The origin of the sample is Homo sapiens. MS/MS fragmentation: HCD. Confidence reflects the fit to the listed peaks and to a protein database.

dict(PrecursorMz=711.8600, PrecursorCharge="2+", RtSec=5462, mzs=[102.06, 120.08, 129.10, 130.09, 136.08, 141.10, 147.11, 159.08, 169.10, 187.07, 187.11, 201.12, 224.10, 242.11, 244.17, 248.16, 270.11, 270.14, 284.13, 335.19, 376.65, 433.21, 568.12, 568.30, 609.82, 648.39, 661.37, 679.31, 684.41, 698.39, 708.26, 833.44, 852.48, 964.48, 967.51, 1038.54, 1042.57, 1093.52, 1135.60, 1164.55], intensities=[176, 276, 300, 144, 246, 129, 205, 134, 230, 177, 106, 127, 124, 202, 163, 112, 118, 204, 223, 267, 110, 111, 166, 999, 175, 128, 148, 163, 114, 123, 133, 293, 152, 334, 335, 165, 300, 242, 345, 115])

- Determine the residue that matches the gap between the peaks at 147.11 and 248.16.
  Measured gap 101.05 versus residue mass 101.05: a match to threonine (T).

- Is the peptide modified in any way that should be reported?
  Modifications to report: none.

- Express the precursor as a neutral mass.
  First m/z − 1.00728, then × 2: 1421.705 Da.

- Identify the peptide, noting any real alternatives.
  EGTPADGFTVLSTK
Match confidence: almost certain, 99%

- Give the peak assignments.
  147.11 [y1+ +K]; 248.16 [y2+ +T]; 335.19 [y3+ +S]; 648.39 [y6+ +TVL]; 852.48 [y8+ +GF]; 967.51 [y9+ +D]; 1038.54 [y10+ +A]; 1135.60 [y11+ +P]; 568.30 [y11++]; 187.07 [b2+ +EG]; 129.10 [y1-H2O+]; 130.09 [y1-NH3+]; 609.82 [y12-H2O++]; 270.11 [b3-H2O+]; 102.06 [a1+]; 159.08 [a2+]; 141.10 [int PA-CO]; 169.10 [int PA]; 201.12 [int TV]; 270.14 [int TPA]; 284.13 [int PAD]; 120.08 [Imm-F]

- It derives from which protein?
  Core histone macro-H2A.1 (MACROH2A1, O75367), residues 176 to 189.

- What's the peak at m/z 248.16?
  m/z: 248.16 | Ion: y2+ | Description: the last 2 residues (TK), charge 1+